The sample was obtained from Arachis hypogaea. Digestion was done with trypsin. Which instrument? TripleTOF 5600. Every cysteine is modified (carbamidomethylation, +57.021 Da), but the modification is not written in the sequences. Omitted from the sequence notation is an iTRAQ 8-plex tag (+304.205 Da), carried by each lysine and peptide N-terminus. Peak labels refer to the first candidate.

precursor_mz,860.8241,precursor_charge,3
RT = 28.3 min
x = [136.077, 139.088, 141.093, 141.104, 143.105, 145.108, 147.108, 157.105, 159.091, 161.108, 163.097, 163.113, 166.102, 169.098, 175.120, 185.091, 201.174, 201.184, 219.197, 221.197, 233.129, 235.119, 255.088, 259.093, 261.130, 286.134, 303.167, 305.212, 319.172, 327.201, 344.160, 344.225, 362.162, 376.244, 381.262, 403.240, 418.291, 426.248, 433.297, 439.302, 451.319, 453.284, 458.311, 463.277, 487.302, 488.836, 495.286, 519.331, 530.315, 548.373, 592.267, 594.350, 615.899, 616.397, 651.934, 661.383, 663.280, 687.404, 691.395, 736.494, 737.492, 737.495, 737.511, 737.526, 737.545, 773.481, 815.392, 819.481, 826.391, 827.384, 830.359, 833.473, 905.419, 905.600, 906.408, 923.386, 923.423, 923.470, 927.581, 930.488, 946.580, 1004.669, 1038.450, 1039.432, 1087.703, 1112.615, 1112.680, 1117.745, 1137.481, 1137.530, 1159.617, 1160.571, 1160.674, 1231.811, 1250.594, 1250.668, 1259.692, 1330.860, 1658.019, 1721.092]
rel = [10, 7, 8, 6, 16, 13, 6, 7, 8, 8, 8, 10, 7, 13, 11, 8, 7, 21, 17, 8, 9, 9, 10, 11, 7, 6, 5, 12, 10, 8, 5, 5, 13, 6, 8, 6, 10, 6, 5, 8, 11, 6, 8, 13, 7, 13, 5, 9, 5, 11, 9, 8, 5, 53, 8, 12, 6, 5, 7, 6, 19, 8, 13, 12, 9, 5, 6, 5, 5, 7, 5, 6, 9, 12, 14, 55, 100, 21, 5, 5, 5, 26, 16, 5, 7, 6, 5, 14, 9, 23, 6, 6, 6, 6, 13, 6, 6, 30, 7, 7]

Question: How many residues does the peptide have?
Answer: It contains 19 residues.

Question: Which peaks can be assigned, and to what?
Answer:
175.120 y1
319.172 y3
592.267 y6
923.423 y9
1038.450 y10
1137.530 y11
1250.594 y12
737.511 b1
905.600 b3
1004.669 b4
1117.745 b5
1231.811 b6
616.397 b6^2+
1330.860 b7
1658.019 b10
905.419 y9-H2O
906.408 y9-NH3
327.201 internal VIN
136.077 imm(Y)
305.212 whole tag

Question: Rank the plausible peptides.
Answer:
1) KPAVINVIVDPYAGSESGR, confident, 99%

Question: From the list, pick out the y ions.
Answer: y1, y3, y6, y9, y10, y11 and y12.

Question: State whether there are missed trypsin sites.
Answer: Zero.

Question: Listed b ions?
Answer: b1, b3, b4, b5, b6, b7 and b10.

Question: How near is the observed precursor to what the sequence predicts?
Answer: m/z calculated: 860.8250. Resulting error: -1.1 ppm.